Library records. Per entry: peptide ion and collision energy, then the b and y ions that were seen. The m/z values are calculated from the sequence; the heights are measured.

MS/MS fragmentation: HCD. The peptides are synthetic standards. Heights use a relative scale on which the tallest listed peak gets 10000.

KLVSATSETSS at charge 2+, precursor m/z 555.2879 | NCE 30
<pre>
106.050 = 3701 = y1+
193.082 = 10000 = y2+
242.186 = 1000 = b2+
294.130 = 700 = y3+
341.255 = 3301 = b3+
408.727 = 600 = b8++
428.287 = 700 = b4+
459.251 = 600 = b9++
499.324 = 1801 = b5+
600.372 = 2100 = b6+
687.404 = 1300 = b7+
769.321 = 600 = y8+
816.446 = 4199 = b8+
868.389 = 500 = y9+
917.494 = 7100 = b9+
1004.526 = 1500 = b10+
</pre>

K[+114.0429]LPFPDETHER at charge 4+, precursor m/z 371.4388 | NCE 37
<pre>
175.119 = 4600 = y1+
221.114 = 800 = y3++
271.638 = 800 = y4++
304.162 = 1801 = y2+
336.159 = 200 = y5++
356.229 = 2200 = b2+
393.672 = 800 = y6++
441.220 = 2800 = y3+
442.199 = 3201 = y7++
453.282 = 300 = b3+
542.268 = 4299 = y4+
671.311 = 5898 = y5+
786.338 = 10000 = y6+
883.390 = 3101 = y7+
1030.459 = 300 = y8+
</pre>

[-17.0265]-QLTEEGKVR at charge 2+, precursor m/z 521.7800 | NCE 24
<pre>
175.119 = 3501 = y1+
225.123 = 700 = b2+
274.187 = 3000 = y2+
294.677 = 1000 = y5++
326.171 = 3799 = b3+
359.198 = 2700 = y6++
402.282 = 1000 = y3+
409.722 = 9800 = y7++
455.214 = 2300 = b4+
459.304 = 10000 = y4+
466.264 = 400 = y8++
584.256 = 800 = b5+
588.346 = 6802 = y5+
641.278 = 300 = b6+
717.389 = 2000 = y6+
769.373 = 200 = b7+
818.437 = 600 = y7+
868.441 = 1300 = b8+
</pre>

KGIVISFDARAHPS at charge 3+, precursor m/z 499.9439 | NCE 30
<pre>
106.050 = 700 = y1+
186.124 = 400 = b2+
203.103 = 10000 = y2+
299.208 = 700 = b3+
319.672 = 5200 = y6++
398.276 = 800 = b4+
411.199 = 100 = y4+
450.720 = 200 = y8++
511.360 = 700 = b5+
544.317 = 200 = b10++
550.778 = 1500 = y10++
567.300 = 200 = y5+
598.392 = 200 = b6+
600.312 = 2000 = y11++
638.337 = 500 = y6+
648.365 = 5400 = b12++
656.854 = 700 = y12++
685.365 = 2600 = y13++
696.891 = 200 = b13++
753.364 = 400 = y7+
860.488 = 1600 = b8+
900.432 = 500 = y8+
987.464 = 1200 = y9+
1100.548 = 500 = y10+
1199.617 = 100 = y11+
</pre>

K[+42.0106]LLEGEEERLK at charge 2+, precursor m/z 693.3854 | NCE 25
<pre>
147.113 = 800 = y1+
260.197 = 600 = y2+
284.197 = 6899 = b2+
397.281 = 3799 = b3+
416.298 = 1200 = y3+
526.324 = 2600 = b4+
545.341 = 1100 = y4+
551.791 = 3401 = y9++
563.791 = 1100 = b9++
608.333 = 1000 = y10++
620.333 = 1100 = b10++
674.383 = 1500 = y5+
712.388 = 700 = b6+
803.426 = 700 = y6+
841.430 = 300 = b7+
860.447 = 7002 = y7+
970.473 = 900 = b8+
989.490 = 6499 = y8+
1102.574 = 10000 = y9+
1126.574 = 600 = b9+
1215.658 = 1300 = y10+
1239.658 = 1100 = b10+
</pre>

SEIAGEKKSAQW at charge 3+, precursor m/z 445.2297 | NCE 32
<pre>
205.097 = 5400 = y1+
217.082 = 10000 = b2+
330.166 = 1400 = b3+
374.211 = 400 = y6++
467.243 = 1700 = y8++
502.762 = 6699 = y9++
559.304 = 5000 = y10++
619.320 = 1400 = y5+
623.825 = 1100 = y11++
747.415 = 2300 = y6+
933.479 = 2500 = y8+
1004.516 = 1801 = y9+
</pre>

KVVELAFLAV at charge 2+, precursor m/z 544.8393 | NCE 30
<pre>
118.086 = 2700 = y1+
189.123 = 5601 = y2+
302.207 = 400 = y3+
320.705 = 200 = b6++
327.239 = 400 = b3+
394.239 = 500 = b7++
450.781 = 400 = b8++
456.282 = 400 = b4+
569.366 = 700 = b5+
640.403 = 3301 = b6+
787.471 = 10000 = b7+
900.555 = 6001 = b8+
971.592 = 2000 = b9+
</pre>

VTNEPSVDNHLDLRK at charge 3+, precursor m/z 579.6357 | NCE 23
<pre>
201.123 = 2200 = b2+
315.166 = 300 = b3+
416.298 = 400 = y3+
444.209 = 1300 = b4+
448.259 = 200 = y7++
541.262 = 100 = b5+
598.823 = 300 = y10++
647.349 = 10000 = y11++
711.870 = 1300 = y12++
768.892 = 8101 = y13++
819.416 = 2500 = y14++
895.511 = 100 = y7+
</pre>

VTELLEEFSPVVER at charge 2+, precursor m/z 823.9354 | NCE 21
<pre>
175.119 = 900 = y1+
201.123 = 1100 = b2+
304.162 = 2500 = y2+
330.166 = 3301 = b3+
403.230 = 1600 = y3+
443.250 = 5898 = b4+
502.298 = 200 = y4+
556.334 = 5000 = b5+
599.351 = 7598 = y5+
602.814 = 200 = y10++
659.356 = 500 = y11++
685.377 = 2900 = b6+
686.383 = 10000 = y6+
723.877 = 1000 = y12++
774.401 = 400 = y13++
814.419 = 2900 = b7+
833.452 = 6802 = y7+
961.488 = 1899 = b8+
962.494 = 6099 = y8+
1048.520 = 1200 = b9+
1091.537 = 7598 = y9+
1204.621 = 3201 = y10+
1244.641 = 200 = b11+
1317.705 = 800 = y11+
1343.709 = 300 = b12+
1446.747 = 300 = y12+
</pre>

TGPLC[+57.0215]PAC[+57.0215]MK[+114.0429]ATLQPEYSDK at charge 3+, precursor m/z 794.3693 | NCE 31
<pre>
147.113 = 900 = y1+
159.076 = 500 = b2+
256.129 = 1899 = b3+
262.140 = 400 = y2+
349.172 = 900 = y3+
369.213 = 1000 = b4+
512.235 = 1400 = y4+
529.244 = 1899 = b5+
697.334 = 700 = b7+
738.330 = 10000 = y6+
866.389 = 1200 = y7+
926.932 = 4900 = y15++
979.473 = 1600 = y8+
1006.947 = 1899 = y16++
1063.489 = 400 = y17++
1080.521 = 3101 = y9+
1151.558 = 2800 = y10+
</pre>